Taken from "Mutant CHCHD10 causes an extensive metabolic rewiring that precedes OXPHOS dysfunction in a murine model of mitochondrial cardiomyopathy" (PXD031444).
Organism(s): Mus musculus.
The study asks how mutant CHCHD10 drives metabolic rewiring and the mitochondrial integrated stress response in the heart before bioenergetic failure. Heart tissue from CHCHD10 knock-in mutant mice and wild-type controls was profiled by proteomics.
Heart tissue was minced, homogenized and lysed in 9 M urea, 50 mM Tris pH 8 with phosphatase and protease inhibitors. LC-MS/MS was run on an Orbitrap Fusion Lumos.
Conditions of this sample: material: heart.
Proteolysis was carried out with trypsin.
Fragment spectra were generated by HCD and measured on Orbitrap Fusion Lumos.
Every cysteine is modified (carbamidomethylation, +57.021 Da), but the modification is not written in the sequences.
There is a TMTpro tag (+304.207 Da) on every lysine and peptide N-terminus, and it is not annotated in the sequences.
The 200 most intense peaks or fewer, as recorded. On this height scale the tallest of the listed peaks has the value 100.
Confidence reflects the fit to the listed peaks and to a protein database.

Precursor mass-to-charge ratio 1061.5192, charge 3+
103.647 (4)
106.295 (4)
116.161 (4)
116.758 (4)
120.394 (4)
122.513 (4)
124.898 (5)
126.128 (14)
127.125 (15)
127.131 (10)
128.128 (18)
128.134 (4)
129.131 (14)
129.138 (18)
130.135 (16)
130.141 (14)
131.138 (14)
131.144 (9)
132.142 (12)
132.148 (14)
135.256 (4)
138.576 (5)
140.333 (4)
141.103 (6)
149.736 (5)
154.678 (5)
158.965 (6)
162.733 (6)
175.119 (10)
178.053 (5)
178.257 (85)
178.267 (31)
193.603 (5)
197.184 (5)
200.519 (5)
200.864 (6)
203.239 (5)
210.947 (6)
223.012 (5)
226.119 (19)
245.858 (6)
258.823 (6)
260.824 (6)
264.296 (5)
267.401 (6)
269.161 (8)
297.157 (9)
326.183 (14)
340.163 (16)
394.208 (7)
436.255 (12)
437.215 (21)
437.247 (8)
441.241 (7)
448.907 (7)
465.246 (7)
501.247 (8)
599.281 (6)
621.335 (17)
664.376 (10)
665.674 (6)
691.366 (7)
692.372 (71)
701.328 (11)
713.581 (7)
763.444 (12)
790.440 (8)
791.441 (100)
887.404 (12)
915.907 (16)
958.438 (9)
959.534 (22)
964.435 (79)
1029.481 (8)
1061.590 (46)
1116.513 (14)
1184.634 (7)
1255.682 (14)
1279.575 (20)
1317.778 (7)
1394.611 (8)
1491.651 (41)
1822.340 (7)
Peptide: MGQAVPAPAGAPPGGQPDYSAAWAEYYR
Estimated confidence: 0.99
Modified residues: only the fixed ones
Theoretical neutral mass: 3181.5252 Da
Error: +3.3 ppm
Explained intensity: 66%
Protein: Far upstream element-binding protein 1 (Fubp1, Q91WJ8)
Residues: 589-616
Precursor neutral mass: 3181.536 Da
Residues the ladder does not order: G2-Q3, P6-A7, P8-G10, P13-Q16, A24-E25
Peak assignments: 791.441 is b5; 964.435 is y17²⁺; 692.372 is b4; 1491.651 is y12; 959.534 is b7; 437.215 is int(PPGGQ); 1279.575 is y10; 226.119 is int(QP); 128.128 is reporter ion; 129.138 is reporter ion; 621.335 is b3; 915.907 is y16²⁺; 340.163 is int(PGGQ); 130.135 is reporter ion; 127.125 is reporter ion; 126.128 is reporter ion; 130.141 is reporter ion; 132.148 is reporter ion; 129.131 is reporter ion; 1255.682 is b11; 131.138 is reporter ion; 1116.513 is y9; 132.142 is reporter ion; 436.255 is b1; 763.444 is a5; 887.404 is y6; 701.328 is y5; 127.131 is reporter ion; 175.119 is y1; 664.376 is a4; 958.438 is y7; 131.144 is reporter ion; 297.157 is int(APAG); 501.247 is y3; 1029.481 is y8; 1394.611 is y11; 394.208 is int(PAPAG); 465.246 is int(PAPAGA); 1184.634 is b10; 128.134 is reporter ion